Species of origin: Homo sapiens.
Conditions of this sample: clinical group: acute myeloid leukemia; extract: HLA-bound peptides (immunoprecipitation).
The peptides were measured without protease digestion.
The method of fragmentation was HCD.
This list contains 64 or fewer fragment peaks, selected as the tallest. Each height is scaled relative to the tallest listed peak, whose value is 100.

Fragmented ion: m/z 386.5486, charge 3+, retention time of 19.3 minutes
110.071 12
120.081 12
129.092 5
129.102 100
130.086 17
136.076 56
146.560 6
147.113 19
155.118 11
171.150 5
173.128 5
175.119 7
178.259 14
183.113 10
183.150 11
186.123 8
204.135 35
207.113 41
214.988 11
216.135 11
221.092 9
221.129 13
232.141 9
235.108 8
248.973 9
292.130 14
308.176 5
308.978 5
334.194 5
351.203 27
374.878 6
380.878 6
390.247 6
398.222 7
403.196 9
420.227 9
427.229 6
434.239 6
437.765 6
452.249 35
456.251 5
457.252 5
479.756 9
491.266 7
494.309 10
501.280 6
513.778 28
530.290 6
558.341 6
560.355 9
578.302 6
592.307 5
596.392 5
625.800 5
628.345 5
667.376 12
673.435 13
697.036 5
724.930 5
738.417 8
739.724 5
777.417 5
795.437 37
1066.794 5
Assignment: KAYGASKTFGK
Est. probability: 0.99
Molecular formula: C53H84N14O15
Mass error: -0.1 ppm
Intensity explained: 65%
Cleavages seen: 9 of 10
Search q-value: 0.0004
Protein match: Replication protein A 70 kDa DNA-binding subunit (RPA1, P27694)
Position in protein: 157-167
Species: Homo sapiens
Marked peaks:
mz,ion
120.081,imm(F)
129.102,y1-18
130.086,y1-17
136.076,imm(Y)
147.113,y1
183.113,b2-17
186.123,y2-18
204.135,y2
207.113,AY-28 internal
216.135,SK internal
221.092,YG internal
235.108,AY internal
292.130,AYG internal
334.194,y6^2
351.203,y3
380.878,p-17^3
398.222,y8^2
403.196,b4-17
420.227,b4
434.239,y4-18
452.249,y4
479.756,y9^2
491.266,b5
578.302,b6
667.376,y6
738.417,y7
777.417,y8-18
795.437,y8